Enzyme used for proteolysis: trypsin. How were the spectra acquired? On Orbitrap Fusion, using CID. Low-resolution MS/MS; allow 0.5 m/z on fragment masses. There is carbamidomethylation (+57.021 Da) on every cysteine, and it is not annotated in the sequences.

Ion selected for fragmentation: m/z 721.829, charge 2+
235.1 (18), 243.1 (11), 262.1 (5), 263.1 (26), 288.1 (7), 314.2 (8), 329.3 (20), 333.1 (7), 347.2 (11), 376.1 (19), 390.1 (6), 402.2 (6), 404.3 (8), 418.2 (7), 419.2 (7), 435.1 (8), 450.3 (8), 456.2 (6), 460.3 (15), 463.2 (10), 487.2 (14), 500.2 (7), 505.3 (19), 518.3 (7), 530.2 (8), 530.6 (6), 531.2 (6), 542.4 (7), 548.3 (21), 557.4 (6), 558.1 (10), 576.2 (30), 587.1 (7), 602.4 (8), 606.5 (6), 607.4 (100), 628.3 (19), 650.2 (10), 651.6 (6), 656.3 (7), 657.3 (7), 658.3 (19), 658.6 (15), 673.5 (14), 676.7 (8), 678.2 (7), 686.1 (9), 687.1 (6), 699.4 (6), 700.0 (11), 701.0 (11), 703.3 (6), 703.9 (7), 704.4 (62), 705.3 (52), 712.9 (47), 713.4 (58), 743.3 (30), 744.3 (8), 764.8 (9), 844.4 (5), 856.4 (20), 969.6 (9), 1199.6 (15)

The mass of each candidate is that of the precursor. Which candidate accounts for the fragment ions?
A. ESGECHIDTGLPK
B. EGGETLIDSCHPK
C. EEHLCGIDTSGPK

Choice B (EGGETLIDSCHPK). How many b and y ions does each candidate match? 4 for A, 8 for B and 2 for C.

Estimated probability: 99%
Peak assignments: 628.3 (y5), 743.3 (y6 +D), 856.4 (y7 +I), 969.6 (y8 +L), 1199.6 (y10 +ET), 456.2 (b5-H2O), 712.9 (p-H2O²⁺), 744.3 (y6 iso1)